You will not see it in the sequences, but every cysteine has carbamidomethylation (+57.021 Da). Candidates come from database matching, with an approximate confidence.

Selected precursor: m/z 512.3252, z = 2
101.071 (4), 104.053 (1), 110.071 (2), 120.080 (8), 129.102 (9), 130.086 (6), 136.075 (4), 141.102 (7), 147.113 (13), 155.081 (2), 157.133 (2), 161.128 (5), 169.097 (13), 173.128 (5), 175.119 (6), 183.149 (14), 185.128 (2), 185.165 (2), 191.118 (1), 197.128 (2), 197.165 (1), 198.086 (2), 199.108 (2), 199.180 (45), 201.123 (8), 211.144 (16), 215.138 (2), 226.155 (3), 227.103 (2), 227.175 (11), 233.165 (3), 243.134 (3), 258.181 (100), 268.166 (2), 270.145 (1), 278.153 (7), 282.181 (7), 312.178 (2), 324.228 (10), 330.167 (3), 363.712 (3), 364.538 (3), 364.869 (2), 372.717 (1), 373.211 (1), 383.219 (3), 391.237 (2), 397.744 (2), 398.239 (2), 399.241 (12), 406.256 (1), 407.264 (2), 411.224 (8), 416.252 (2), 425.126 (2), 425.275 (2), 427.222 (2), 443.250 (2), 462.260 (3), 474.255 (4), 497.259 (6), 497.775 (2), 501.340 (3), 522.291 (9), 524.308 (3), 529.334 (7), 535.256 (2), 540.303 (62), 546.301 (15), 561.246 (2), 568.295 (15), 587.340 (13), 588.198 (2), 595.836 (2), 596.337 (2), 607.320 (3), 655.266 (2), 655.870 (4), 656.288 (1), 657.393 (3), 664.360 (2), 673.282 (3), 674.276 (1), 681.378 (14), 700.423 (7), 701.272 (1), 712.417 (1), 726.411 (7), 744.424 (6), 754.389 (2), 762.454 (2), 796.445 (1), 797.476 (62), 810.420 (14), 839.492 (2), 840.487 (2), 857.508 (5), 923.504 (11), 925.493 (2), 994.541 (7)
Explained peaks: no ion series assigned
Candidates, best first: unidentified

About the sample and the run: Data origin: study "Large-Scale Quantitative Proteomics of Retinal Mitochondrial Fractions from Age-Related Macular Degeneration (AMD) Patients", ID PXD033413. The sample was taken from Homo sapiens. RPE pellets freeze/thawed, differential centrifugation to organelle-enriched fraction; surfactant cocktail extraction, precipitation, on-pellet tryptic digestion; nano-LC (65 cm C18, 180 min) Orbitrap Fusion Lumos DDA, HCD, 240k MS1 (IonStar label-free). Sample conditions: material: retinal pigment epithelium, organelle-enriched fraction; clinical group: early AMD (Minnesota Grading System stage 2). The digestion used trypsin. Spectrometer: Orbitrap Fusion Lumos.